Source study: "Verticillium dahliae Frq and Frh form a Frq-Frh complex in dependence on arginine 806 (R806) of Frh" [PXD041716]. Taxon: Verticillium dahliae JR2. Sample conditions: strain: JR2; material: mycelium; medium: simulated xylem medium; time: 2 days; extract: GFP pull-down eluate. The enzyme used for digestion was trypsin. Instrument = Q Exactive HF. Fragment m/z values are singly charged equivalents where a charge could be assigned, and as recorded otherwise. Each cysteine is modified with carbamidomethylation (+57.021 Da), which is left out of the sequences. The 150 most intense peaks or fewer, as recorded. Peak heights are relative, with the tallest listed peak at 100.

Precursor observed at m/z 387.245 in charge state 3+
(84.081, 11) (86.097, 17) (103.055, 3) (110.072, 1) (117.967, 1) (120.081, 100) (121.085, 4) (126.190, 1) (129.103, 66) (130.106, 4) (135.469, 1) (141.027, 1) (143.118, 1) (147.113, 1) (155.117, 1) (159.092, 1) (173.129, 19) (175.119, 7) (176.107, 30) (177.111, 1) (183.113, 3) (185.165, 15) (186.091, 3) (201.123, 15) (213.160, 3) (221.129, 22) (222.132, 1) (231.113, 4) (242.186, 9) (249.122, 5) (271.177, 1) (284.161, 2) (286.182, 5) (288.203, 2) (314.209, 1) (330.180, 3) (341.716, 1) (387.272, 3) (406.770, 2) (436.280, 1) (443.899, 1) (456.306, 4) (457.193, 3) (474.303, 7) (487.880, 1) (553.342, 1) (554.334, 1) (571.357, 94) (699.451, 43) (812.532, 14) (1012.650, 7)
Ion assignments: 120.081 imm(F), 571.357 y5, 699.451 y6, 221.129 a2, 173.129 internal-TV-CO, 86.097 imm(L/I), 201.123 internal-TV, 185.165 internal-VI-CO, 812.532 y7, 84.081 imm(K-NH3), 242.186 internal-IK, 175.119 y1, 1012.650 y9, 474.303 y4, 286.182 y5++, 249.122 b2, 456.306 y8++, 231.113 b2-H2O, 121.085 imm(F) isotope, 213.160 internal-VI, 330.180 b3-H2O, 183.113 internal-TV-H2O, 284.161 internal-PSV, 406.770 y7++, 288.203 y2, 341.716 y6-NH3++, 554.334 y5-NH3, 222.132 a2 isotope, 271.177 y2-NH3, 314.209 internal-TVI, 553.342 y5-H2O
Top hit: FTVIKPSVLR 99%
Modifications: none | Bonds covered: 8 of 9 | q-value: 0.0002 | Protein: alpha-glucosidase (BJF96_g6642, A0A2J8DG16) | Protein's organism: Verticillium dahliae | Neutral mass: 1158.713 Da